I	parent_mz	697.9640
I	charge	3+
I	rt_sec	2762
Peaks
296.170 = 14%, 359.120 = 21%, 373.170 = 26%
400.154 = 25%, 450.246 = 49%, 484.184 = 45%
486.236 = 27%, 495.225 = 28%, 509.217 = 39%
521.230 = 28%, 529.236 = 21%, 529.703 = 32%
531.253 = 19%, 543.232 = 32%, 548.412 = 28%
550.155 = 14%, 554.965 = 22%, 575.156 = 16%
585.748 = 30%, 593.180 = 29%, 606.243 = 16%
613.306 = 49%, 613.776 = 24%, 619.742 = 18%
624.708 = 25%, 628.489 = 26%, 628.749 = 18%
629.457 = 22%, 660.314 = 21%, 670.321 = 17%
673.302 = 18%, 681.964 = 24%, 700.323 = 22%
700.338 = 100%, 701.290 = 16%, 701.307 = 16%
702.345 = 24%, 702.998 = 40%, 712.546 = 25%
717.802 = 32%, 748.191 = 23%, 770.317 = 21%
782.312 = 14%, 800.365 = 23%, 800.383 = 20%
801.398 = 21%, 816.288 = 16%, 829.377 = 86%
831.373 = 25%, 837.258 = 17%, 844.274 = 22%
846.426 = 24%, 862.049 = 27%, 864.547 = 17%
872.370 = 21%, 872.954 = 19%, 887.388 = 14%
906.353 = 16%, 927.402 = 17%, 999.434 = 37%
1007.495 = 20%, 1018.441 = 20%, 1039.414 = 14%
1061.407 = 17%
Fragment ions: 450.246: y(3), 613.306: y(4), 700.338: y(5), 829.377: y(6), 701.307: b(6), 800.383: b(7), 543.232: b(10)-H2O^2
Rank 1: GLFHDMVSESC[+57.0215]ESYFQR
Probability: 0.85
Other contenders: none of these (0.15)
Theoretical neutral mass: 2090.8826 Da; Precursor mass error: -5.9 ppm; Intensity explained: 21%; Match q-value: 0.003; Measured neutral mass: 2090.870 Da; Termini: one end was not made by the enzyme

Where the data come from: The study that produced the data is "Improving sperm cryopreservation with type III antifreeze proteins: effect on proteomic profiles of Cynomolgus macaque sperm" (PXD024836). Sample details: organism: Macaca fascicularis; material: sperm. Proteolytic enzyme: trypsin. The peptides were measured on timsTOF Pro.